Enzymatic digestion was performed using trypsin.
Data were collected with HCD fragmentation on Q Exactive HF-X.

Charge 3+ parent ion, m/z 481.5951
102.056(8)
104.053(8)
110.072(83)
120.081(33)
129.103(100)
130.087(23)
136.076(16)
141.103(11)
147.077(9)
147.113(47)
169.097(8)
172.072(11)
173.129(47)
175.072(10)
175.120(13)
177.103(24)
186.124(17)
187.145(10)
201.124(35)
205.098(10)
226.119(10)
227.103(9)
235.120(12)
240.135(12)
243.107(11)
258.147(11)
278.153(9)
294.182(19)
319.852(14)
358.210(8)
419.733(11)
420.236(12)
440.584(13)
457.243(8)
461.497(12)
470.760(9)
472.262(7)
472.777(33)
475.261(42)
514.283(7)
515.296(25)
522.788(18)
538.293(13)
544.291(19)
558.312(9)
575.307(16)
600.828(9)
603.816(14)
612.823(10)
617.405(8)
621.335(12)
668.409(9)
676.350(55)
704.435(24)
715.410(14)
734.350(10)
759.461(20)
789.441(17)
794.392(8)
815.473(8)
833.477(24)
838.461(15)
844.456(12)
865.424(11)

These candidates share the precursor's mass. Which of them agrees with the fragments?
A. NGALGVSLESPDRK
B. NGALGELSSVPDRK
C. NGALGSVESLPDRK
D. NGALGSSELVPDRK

C; NGALGSVESLPDRK. b and y ions that find a matching peak: 8 for A, 7 for B, 11 for C and 8 for D.

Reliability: 0.90
Peak assignments: 102.056 = imm E; 129.103 = y1-H2O; 130.087 = y1-NH3; 147.113 = y1; 172.072 = b2; 243.107 = b3; 258.147 = y4^2; 358.210 = y6^2; 472.262 = y8^2; 515.296 = y4; 544.291 = y10^2; 600.828 = y11^2; 715.410 = y6; 844.456 = y7